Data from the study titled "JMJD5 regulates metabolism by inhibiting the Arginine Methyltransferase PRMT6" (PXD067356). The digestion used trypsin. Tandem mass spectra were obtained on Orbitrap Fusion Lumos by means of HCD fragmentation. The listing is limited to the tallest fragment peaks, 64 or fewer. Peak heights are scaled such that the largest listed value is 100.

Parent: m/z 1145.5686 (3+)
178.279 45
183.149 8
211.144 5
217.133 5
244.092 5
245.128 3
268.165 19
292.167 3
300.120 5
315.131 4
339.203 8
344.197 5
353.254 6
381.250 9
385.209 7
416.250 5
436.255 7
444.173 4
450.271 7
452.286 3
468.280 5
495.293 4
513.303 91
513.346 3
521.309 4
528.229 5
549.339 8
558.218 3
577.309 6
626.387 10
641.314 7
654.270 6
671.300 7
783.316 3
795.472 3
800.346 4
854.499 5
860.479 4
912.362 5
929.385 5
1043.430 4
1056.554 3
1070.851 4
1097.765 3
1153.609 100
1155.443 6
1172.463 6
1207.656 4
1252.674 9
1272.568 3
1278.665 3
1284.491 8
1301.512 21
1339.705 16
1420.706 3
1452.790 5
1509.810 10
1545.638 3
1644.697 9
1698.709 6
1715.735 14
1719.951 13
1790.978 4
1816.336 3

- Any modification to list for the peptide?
  No modification to report.

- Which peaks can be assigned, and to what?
  416.25 y4 | 513.30 y5 +P | 626.39 y6 +L | 854.50 y8 +VE | 1056.55 y10 +SD | 1153.61 y11 +P | 577.31 y11^2 | 1252.67 y12 +V | 1339.71 y13 +S | 1452.79 y14 +L | 1509.81 y15 +G | 1719.95 y17 +PL | 860.48 y17^2 | 1790.98 y18 +A | 244.09 b2 +NE | 315.13 b3 +A | 444.17 b4 +E | 558.22 b5 +N | 671.30 b6 +L | 800.35 b7 +E | 929.39 b8 +E | 1043.43 b9 +N | 1172.46 b10 +E | 1301.51 b11 +E | 1545.64 b13 +PF | 1644.70 b14 +V | 1715.74 b15 +A | 495.29 y5-H2O | 654.27 b6-NH3 | 783.32 b7-NH3 | 912.36 b8-NH3 | 1155.44 b10-NH3 | 1284.49 b11-NH3 | 1698.71 b15-NH3 | 183.15 PL-CO internal | 211.14 PL internal | 217.13 PF-CO internal | 245.13 PF internal | 268.17 VAP internal | 300.12 PSD internal | 339.20 APLG internal | 344.20 PFV internal | 381.25 VAPL internal | 468.28 PLGLS internal | 528.23 PSDVE internal | 641.31 PSDVEL internal

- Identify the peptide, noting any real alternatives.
  NEAENLEENEEPFVAPLGLSVPSDVELPPTAK - very strong, 99%

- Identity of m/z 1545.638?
  The annotation at m/z 1545.638 is b13, which stands for the first 13 residues (NEAENLEENEEPF), charge 1+.

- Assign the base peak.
  m/z 1153.609 is labelled y11, which refers to the last 11 residues (PSDVELPPTAK), charge 1+.

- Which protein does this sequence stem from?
  Splicing factor, suppressor of white-apricot homolog (SFSWAP, Q12872, Homo sapiens), residues 176 to 207.